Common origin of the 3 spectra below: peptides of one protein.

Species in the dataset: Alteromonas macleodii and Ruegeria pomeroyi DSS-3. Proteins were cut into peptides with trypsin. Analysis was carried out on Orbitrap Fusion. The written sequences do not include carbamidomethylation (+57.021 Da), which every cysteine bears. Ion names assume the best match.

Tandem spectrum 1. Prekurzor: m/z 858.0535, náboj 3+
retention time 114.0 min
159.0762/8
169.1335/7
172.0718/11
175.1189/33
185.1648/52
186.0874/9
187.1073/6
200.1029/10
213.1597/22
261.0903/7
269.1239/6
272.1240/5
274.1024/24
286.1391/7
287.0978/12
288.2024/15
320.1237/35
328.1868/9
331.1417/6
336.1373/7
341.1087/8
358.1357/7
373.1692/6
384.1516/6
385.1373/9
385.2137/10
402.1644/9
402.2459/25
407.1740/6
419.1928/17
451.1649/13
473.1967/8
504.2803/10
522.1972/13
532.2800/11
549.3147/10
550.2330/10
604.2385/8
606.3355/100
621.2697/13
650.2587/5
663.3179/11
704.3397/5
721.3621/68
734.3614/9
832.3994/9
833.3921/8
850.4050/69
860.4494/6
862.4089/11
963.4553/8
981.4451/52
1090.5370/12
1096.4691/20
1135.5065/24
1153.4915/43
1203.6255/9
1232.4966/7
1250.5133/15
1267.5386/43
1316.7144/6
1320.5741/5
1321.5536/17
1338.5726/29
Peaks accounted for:
| m/z | ion |
|---|---|
| 175.1189 | y1 |
| 288.2024 | y2 |
| 402.2459 | y3 |
| 549.3147 | y4 |
| 606.3355 | y5 |
| 721.3621 | y6 |
| 850.4050 | y7 |
| 981.4451 | y8 |
| 1096.4691 | y9 |
| 1153.4915 | y10 |
| 1267.5386 | y11 |
| 1338.5726 | y12 |
| 213.1597 | b2 |
| 328.1868 | b3 |
| 532.2800 | b5 |
| 663.3179 | b6 |
| 734.3614 | b7 |
| 862.4089 | b8 |
| 963.4553 | b9 |
| 1135.5065 | b11 |
| 704.3397 | y6-NH3 |
| 832.3994 | y7-H2O |
| 1250.5133 | y11-NH3 |
| 1320.5741 | y12-H2O |
| 1321.5536 | y12-NH3 |
| 185.1648 | a2 |
| 504.2803 | a5 |
| 159.0762 | TG internal |
| 172.0718 | NG internal |
| 186.0874 | AN internal |
| 200.1029 | AQ internal |
| 261.0903 | ME internal |
| 272.1240 | GDV internal |
| 274.1024 | TGD internal |
| 286.1391 | IDG internal |
| 287.0978 | NGD internal |
| 320.1237 | DGF internal |
| 331.1417 | MAQ internal |
| 336.1373 | GFM internal |
| 358.1357 | ANGD internal |
| 373.1692 | TGDV internal |
| 402.1644 | QTGD internal |
| 407.1740 | GFMA internal |
| 451.1649 | DGFM internal |
Best candidate: VIDGFMAQTGDVANGDMEDGFNIR
Estimated probability: 99%

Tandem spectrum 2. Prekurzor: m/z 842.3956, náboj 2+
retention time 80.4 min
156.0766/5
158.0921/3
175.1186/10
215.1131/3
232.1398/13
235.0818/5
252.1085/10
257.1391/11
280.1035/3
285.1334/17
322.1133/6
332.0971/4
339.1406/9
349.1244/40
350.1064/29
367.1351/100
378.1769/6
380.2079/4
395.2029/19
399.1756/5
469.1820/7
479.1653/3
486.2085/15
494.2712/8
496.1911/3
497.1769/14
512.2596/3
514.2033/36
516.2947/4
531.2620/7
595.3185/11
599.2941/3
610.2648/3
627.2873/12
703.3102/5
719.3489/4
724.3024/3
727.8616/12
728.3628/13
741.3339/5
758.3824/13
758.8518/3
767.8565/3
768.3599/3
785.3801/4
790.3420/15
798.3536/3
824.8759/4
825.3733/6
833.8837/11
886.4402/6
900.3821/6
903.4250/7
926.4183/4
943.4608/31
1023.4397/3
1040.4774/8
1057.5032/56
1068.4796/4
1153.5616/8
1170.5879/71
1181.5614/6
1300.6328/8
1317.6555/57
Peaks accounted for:
| m/z | ion |
|---|---|
| 175.1186 | y1 |
| 232.1398 | y2 |
| 395.2029 | y3 |
| 494.2712 | y4 |
| 595.3185 | y5 |
| 758.3824 | y6 |
| 886.4402 | y7 |
| 943.4608 | y8 |
| 1057.5032 | y9 |
| 1170.5879 | y10 |
| 1317.6555 | y11 |
| 727.8616 | y12^2 |
| 367.1351 | b3 |
| 514.2033 | b4 |
| 627.2873 | b5 |
| 741.3339 | b6 |
| 798.3536 | b7 |
| 926.4183 | b8 |
| 158.0921 | y1-NH3 |
| 215.1131 | y2-NH3 |
| 378.1769 | y3-NH3 |
| 1040.4774 | y9-NH3 |
| 1153.5616 | y10-NH3 |
| 1300.6328 | y11-NH3 |
| 719.3489 | y12-NH3^2 |
| 349.1244 | b3-H2O |
| 350.1064 | b3-NH3 |
| 496.1911 | b4-H2O |
| 497.1769 | b4-NH3 |
| 610.2648 | b5-NH3 |
| 724.3024 | b6-NH3 |
| 339.1406 | a3 |
| 486.2085 | a4 |
| 599.2941 | a5 |
| 833.8837 | prec-NH3^2 |
| 252.1085 | NH internal |
| 257.1391 | HF-CO internal |
| 285.1334 | HF internal |
| 399.1756 | NHF internal |
| 512.2596 | NHFL internal |
| 728.3628 | y12^2 isotope |
Best candidate: DNHFLNGQYTVYGR
Estimated probability: 99%

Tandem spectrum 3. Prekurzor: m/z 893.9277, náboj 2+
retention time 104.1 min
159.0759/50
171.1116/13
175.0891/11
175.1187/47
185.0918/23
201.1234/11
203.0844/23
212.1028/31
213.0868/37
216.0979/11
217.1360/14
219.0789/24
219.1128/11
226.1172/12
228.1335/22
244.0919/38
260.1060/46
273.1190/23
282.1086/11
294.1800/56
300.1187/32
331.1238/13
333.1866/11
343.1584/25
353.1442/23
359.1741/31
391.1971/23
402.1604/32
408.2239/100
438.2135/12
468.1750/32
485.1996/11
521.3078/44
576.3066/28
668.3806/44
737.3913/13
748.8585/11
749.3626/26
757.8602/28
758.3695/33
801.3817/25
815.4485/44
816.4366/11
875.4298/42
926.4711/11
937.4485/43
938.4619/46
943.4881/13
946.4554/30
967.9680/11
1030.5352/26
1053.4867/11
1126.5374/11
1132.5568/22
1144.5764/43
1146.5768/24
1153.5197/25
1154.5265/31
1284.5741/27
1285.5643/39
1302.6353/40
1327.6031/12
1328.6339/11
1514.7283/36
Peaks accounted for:
| m/z | ion |
|---|---|
| 294.1800 | y2 |
| 408.2239 | y3 |
| 521.3078 | y4 |
| 668.3806 | y5 |
| 815.4485 | y6 |
| 1030.5352 | y8 |
| 1144.5764 | y9 |
| 1302.6353 | y11 |
| 1514.7283 | y13 |
| 757.8602 | y13^2 |
| 159.0759 | b2 |
| 273.1190 | b3 |
| 485.1996 | b5 |
| 391.1971 | y3-NH3 |
| 926.4711 | y7-NH3 |
| 748.8585 | y13-H2O^2 |
| 749.3626 | y13-NH3^2 |
| 353.1442 | b4-NH3 |
| 468.1750 | b5-NH3 |
| 282.1086 | PDS-H2O internal |
| 300.1187 | PDS internal |
Best candidate: SANPDSANSQFFINFK
Estimated probability: 90%

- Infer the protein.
  Peptidyl-prolyl cis-trans isomerase (SPO2234, Q5LR95, Ruegeria pomeroyi).

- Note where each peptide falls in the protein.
  VIDGFMAQTGDVANGDMEDGFNIR (53-76), SANPDSANSQFFINFK (107-122), DNHFLNGQYTVYGR (123-136).

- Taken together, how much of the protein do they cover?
  The coverage comes to 54 of 168 residues, or 32%.